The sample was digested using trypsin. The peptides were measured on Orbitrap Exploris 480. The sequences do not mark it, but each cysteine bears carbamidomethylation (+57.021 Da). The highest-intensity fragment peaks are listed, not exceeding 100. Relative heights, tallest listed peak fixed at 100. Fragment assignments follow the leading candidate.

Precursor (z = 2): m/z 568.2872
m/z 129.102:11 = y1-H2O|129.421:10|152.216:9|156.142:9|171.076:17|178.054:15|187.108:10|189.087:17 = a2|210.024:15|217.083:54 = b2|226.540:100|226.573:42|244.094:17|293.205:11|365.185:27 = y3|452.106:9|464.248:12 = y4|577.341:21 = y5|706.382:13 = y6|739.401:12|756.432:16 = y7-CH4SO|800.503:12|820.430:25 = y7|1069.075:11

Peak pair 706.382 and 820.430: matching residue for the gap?
Observed difference: 114.048. Matching residue: asparagine (N). Residue mass: 114.043.

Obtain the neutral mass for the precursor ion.
Evaluating 2 × (m/z − 1.00728) gives 1134.560 Da.

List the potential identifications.
TDVNELVM(ox)AK
Conf.: 99%

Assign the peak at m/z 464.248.
m/z 464.248 represents y4, namely the last 4 residues (VMAK), charge 1+.

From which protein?
Maltose-binding periplasmic protein (Ferpe_0984, H9UC51), residues 325 to 334.

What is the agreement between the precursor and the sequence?
With a calculated m/z of 568.2868, the error comes to +0.7 ppm.